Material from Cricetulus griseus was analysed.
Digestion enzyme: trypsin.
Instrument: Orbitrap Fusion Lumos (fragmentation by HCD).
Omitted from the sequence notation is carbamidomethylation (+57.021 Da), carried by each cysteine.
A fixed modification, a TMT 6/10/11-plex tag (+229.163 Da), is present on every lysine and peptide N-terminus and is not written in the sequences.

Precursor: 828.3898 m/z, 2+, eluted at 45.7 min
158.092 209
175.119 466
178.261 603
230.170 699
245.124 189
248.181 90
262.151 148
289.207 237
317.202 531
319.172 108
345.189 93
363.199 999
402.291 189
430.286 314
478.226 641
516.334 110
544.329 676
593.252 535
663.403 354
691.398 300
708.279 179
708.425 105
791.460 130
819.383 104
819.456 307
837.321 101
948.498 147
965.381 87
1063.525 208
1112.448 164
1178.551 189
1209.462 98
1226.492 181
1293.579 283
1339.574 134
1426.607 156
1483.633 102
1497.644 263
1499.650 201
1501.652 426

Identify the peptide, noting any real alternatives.
SLNFQEDDDTSR (prob. 99%)

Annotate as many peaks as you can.
175.119 y_1 | 262.151 y_2 | 363.199 y_3 | 478.226 y_4 | 593.252 y_5 | 708.279 y_6 | 837.321 y_7 | 965.381 y_8 | 1112.448 y_9 | 1226.492 y_10 | 1339.574 y_11 | 317.202 b_1 | 430.286 b_2 | 544.329 b_3 | 691.398 b_4 | 819.456 b_5 | 948.498 b_6 | 1063.525 b_7 | 1178.551 b_8 | 1293.579 b_9 | 158.092 y_1-17 | 245.124 y_2-17 | 345.189 y_3-18 | 1209.462 y_10-17 | 289.207 a_1 | 402.291 a_2 | 516.334 a_3 | 663.403 a_4 | 791.460 a_5 | 819.383 parent-18(2+) | 230.170 cleaved tag

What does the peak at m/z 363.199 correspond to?
Peak at m/z 363.199, assigned y_3: the last 3 residues (TSR), charge 1+.

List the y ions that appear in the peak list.
y1, y2, y3, y4, y5, y6, y7, y8, y9, y10 and y11.

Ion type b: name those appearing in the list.
b1, b2, b3, b4, b5, b6, b7, b8 and b9.

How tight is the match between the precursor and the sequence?
Compared with the calculated m/z (828.3892), the error amounts to +0.8 ppm.